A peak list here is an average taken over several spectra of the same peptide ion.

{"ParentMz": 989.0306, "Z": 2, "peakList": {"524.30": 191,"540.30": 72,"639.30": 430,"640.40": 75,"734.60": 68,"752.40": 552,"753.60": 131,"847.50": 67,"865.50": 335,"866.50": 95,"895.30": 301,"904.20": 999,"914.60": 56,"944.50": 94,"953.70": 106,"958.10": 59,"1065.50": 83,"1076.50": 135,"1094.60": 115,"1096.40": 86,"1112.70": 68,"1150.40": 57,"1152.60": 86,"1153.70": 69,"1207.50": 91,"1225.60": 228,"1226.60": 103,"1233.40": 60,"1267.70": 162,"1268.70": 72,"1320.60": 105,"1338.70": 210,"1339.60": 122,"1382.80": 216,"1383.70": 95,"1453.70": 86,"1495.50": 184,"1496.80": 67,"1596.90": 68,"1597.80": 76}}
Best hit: GLPLTLDDSSLILDTTFR (0.99)
Modifications: none | Protein match: Uncharacterized protein C1840.08c (SPCC1840.08c, O74481)
Identified fragments: [(524.30, "y(4)"), (639.30, "y(5)"), (640.40, "y(5) 13C"), (752.40, "y(6)"), (753.60, "y(6) 13C"), (847.50, "y(7)-H2O"), (865.50, "y(7)"), (866.50, "y(7) 13C"), (904.20, "y(16)²⁺"), (1065.50, "y(9)"), (1094.60, "b(11)-H2O"), (1112.70, "b(11)"), (1152.60, "y(10)"), (1153.70, "y(10) 13C"), (1225.60, "b(12)"), (1226.60, "b(12) 13C"), (1267.70, "y(11)"), (1268.70, "y(11) 13C"), (1338.70, "b(13)"), (1339.60, "b(13) 13C"), (1382.80, "y(12)"), (1383.70, "y(12) 13C"), (1453.70, "b(14)"), (1596.90, "y(14)"), (1597.80, "y(14) 13C")]

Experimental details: organism=Schizosaccharomyces pombe. The fragments were produced by CID. Low-resolution MS/MS; allow 0.5 m/z on fragment masses.